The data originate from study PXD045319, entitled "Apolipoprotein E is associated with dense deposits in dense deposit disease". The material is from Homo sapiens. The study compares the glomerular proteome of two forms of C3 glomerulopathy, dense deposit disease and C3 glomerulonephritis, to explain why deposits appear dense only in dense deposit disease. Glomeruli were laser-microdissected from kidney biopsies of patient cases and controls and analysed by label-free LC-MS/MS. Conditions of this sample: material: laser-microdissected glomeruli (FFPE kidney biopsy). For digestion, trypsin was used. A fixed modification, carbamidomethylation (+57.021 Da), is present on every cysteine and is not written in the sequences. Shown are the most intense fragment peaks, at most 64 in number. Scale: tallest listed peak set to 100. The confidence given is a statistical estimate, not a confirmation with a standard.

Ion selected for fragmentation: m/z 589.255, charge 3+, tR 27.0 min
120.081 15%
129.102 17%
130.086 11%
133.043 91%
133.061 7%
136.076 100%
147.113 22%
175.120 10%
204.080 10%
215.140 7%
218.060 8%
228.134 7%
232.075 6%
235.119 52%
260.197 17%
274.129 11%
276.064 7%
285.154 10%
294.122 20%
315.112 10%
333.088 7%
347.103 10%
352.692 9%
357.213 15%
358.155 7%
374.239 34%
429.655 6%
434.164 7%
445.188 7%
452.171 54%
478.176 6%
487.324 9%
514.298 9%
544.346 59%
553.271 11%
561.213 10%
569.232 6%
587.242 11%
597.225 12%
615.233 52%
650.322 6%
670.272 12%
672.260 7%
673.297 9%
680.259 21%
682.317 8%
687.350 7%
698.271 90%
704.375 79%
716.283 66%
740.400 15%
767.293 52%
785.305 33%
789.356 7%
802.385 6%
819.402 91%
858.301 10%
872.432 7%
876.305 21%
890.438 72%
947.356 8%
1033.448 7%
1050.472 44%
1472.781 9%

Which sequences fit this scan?
HPGCYTCADCGLNLK
Match confidence: 0.99

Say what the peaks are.
129.102 (y1-H2O); 130.086 (y1-NH3); 133.043 (imm C(cam)); 136.076 (imm Y); 147.113 (y1); 204.080 (CA-CO internal); 218.060 (GC internal); 228.134 (LN internal); 232.075 (CA internal); 235.119 (b2); 260.197 (y2); 274.129 (b3-H2O); 276.064 (DC internal); 285.154 (GLN internal); 315.112 (PGC internal); 333.088 (DCG internal); 347.103 (CAD internal); 352.692 (y6++); 357.213 (y3-NH3); 374.239 (y3); 429.655 (b7-H2O++); 434.164 (b4-H2O); 445.188 (CGLN internal); 452.171 (b4); 478.176 (PGCY internal); 487.324 (y4); 544.346 (y5); 587.242 (a5); 597.225 (b5-H2O); 615.233 (b5); 687.350 (y6-NH3); 698.271 (b6-H2O); 704.375 (y6); 716.283 (b6); 819.402 (y7); 858.301 (b7-H2O); 872.432 (y8-H2O); 876.305 (b7); 890.438 (y8); 947.356 (b8); 1033.448 (y9-NH3); 1050.472 (y9)

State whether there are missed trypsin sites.
The peptide contains none.

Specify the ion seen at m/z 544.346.
That peak, m/z 544.346, is y5: the last 5 residues (GLNLK), charge 1+.

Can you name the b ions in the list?
b2, b4, b5, b6, b7 and b8.

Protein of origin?
PDZ and LIM domain protein 2 (PDLIM2, Q96JY6), residues 307 to 321.